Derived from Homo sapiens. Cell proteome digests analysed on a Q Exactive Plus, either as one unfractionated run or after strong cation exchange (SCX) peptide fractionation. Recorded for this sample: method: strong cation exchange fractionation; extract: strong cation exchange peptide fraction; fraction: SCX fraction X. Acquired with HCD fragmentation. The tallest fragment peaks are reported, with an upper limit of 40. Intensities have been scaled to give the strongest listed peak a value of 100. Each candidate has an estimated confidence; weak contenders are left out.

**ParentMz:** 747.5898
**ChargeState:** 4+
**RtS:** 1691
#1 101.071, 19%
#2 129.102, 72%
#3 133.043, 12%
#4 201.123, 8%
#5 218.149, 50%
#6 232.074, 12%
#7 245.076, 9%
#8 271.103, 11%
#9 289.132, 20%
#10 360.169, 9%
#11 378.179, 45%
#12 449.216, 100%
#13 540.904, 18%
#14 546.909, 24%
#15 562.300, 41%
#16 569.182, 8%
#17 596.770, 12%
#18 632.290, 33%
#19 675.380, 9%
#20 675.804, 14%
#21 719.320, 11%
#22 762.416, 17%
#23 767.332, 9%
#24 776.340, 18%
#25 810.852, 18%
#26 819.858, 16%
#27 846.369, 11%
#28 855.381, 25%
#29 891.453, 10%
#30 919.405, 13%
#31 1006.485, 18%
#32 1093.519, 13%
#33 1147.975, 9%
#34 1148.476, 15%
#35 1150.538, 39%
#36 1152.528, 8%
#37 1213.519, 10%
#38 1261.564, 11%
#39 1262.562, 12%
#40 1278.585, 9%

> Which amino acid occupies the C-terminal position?
Alanine, i.e. A.

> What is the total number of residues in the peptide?
Residue count: 31.

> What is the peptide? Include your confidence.
KSSGGKGGSC[Carbamidomethyl]SQAASSNSAQGSDESLIAC[Carbamidomethyl]KA 99%

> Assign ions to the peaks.
218.149 (y2) | 378.179 (y3) | 449.216 (y4) | 562.300 (y5) | 675.380 (y6) | 762.416 (y7) | 891.453 (y8) | 1006.485 (y9) | 1093.519 (y10) | 1150.538 (y11) | 1278.585 (y12) | 596.770 (b13++) | 632.290 (b14++) | 675.804 (b15++) | 719.320 (b16++) | 776.340 (b17++) | 819.858 (b18++) | 546.909 (b18+++) | 855.381 (b19++) | 919.405 (b20++) | 1213.519 (b26++) | 201.123 (y2-NH3) | 360.169 (y3-H2O) | 1261.564 (y12-NH3) | 767.332 (b17-H2O++) | 810.852 (b18-H2O++) | 846.369 (b19-H2O++) | 1147.975 (b25-H2O++) | 1148.476 (b25-NH3++) | 232.074 (internal AC[Carbamidomethyl]) | 245.076 (internal DE) | 289.132 (internal C[Carbamidomethyl]K) | 101.071 (immonium Q) | 133.043 (immonium C(cam)) | 1262.562 (y12-NH3 M+1)